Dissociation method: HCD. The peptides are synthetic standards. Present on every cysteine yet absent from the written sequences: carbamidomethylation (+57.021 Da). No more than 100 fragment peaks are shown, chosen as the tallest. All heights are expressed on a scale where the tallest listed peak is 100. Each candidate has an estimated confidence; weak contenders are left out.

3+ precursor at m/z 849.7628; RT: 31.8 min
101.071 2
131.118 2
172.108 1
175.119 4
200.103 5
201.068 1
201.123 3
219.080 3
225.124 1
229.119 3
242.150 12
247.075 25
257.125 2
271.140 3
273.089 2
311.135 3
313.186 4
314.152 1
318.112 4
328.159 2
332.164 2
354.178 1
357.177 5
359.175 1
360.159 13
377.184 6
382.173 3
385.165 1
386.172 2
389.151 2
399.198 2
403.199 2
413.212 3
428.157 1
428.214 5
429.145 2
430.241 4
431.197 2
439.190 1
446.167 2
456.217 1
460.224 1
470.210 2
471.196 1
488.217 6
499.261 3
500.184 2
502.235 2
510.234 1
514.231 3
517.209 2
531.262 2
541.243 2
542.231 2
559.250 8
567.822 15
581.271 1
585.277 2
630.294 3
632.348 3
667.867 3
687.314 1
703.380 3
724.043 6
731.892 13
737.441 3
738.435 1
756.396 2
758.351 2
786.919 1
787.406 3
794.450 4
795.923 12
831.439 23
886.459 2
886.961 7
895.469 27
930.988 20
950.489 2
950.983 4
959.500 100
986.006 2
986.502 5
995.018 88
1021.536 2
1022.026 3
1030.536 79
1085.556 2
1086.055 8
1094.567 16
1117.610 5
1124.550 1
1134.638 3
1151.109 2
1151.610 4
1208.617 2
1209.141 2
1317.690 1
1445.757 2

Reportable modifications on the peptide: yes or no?
Negative.

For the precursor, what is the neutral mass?
The expression (m/z − 1.00728) × 3 evaluates to 2546.267 Da.

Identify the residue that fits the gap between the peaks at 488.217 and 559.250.
A difference of 71.033 is observed; it matches alanine (A), residue mass 71.037.

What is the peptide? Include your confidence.
MDLQAAGAQAQGAAEPSRGPPLPSAR, confident, 99%

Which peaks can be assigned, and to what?
y20++ at 959.50; y21++ at 995.02; y22++ at 1030.54; y18++ at 895.47; b2+ at 247.08; y17++ at 831.44; y19++ at 930.99; y23++ at 1094.57; y11++ at 567.82; y15++ at 731.89; b3+ at 360.16; int(LQ) at 242.15; y16++ at 795.92; y23-NH3++ at 1086.06; b5+ at 559.25; y18-NH3++ at 886.96; b4+ at 488.22; int(DLQA) at 428.21; int(DLQ) at 357.18; y11-NH3+ at 1117.61; int(QA) at 200.10; y21-NH3++ at 986.50; y20-NH3++ at 950.98; y1+ at 175.12; y4+ at 430.24; y24++ M+1 at 1151.61; y8+ at 794.45; int(LQA) at 313.19; a2+ at 219.08; y13++ at 667.87; y22-NH3++ at 1022.03; int(QAA) at 271.14; y16-NH3++ at 787.41; b6+ at 630.29; y11+ at 1134.64; y14++ at 703.38; int(DL) at 229.12; y4-NH3+ at 413.21; int(DL-CO) at 201.12; y12++ at 632.35; Q immonium at 101.07; y18-H2O++ at 886.46; int(QAQ) at 328.16; y24++ at 1151.11; y21-H2O++ at 986.01; int(AQAQ) at 399.20; y22-H2O++ at 1021.54; y15-NH3+ at 1445.76; b4-H2O+ at 470.21; y23-H2O++ at 1085.56; a5+ at 531.26; b5-H2O+ at 541.24; a3+ at 332.16; b5-NH3+ at 542.23; int(GAQ) at 257.13; y25++ at 1208.62; b8+ at 758.35; y20-H2O++ at 950.49; y13-NH3+ at 1317.69; int(QA-CO) at 172.11; a4+ at 460.22; y16-H2O++ at 786.92; b4-NH3+ at 471.20; b7+ at 687.31

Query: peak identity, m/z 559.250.
m/z 559.250 = b5+; the first 5 residues (MDLQA), charge 1+.

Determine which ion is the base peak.
You are looking at y20++ at m/z 959.500, which corresponds to the last 20 residues (GAQAQGAAEPSRGPPLPSAR), charge 2+.

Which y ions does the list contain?
y1, y4, y8, y11, y12, y13, y14, y15, y16, y17, y18, y19, y20, y21, y22, y23, y24 and y25.

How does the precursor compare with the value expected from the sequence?
Referenced to the computed m/z of 849.7626, the error is +0.2 ppm.